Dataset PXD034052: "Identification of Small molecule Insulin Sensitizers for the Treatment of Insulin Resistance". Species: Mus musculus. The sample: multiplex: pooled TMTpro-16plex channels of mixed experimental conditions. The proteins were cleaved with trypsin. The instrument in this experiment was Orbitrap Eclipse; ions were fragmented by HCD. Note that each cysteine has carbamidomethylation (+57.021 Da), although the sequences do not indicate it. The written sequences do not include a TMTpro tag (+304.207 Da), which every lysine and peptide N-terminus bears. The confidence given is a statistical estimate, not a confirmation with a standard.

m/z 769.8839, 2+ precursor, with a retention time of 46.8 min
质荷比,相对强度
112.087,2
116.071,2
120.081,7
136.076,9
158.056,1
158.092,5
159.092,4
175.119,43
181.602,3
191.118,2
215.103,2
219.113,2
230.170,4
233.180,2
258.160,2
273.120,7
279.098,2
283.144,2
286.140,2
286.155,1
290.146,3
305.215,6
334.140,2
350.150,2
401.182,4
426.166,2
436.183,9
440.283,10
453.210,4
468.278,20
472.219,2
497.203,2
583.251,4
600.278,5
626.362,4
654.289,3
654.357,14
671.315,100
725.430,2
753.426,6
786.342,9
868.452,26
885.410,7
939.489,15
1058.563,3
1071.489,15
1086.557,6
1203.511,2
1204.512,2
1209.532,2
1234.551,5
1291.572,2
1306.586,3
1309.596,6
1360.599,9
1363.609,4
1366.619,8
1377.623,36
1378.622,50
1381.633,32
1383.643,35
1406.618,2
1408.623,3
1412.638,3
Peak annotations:
175.119: y1 +R
290.146: y2 +D
453.210: y3 +Y
600.278: y4 +F
671.315: y5 +A
786.342: y6 +D
885.410: y7 +V
1071.489: y8 +W
468.278: b1 +Y
654.357: b2 +W
753.426: b3 +V
868.452: b4 +D
939.489: b5 +A
1086.557: b6 +F
158.092: y1-NH3
273.120: y2-NH3
436.183: y3-NH3
583.251: y4-NH3
654.289: y5-NH3
440.283: a1
626.362: a2
725.430: a3
1058.563: a6
191.118: AF-CO internal
215.103: VD internal
219.113: AF internal
258.160: WV-CO internal
279.098: YD internal
286.140: VDA internal
286.155: WV internal
334.140: DAF internal
401.182: WVD internal
426.166: FYD internal
472.219: WVDA internal
497.203: DAFY internal
112.087: R-NH3 immonium
120.081: F immonium
136.076: Y immonium
159.092: W immonium
305.215: whole tag
Matches:
1. YWVDAFYDR, probability 0.99
Modifications: only the fixed ones
Chemical formula: C68[13C]7H100N14[15N]2O19
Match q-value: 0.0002
Protein: Prolow-density lipoprotein receptor-related protein 1 (Lrp1, Q91ZX7)
Residues: 715-723
Observed mass: 1537.753 Da
Specificity: one end was not made by the enzyme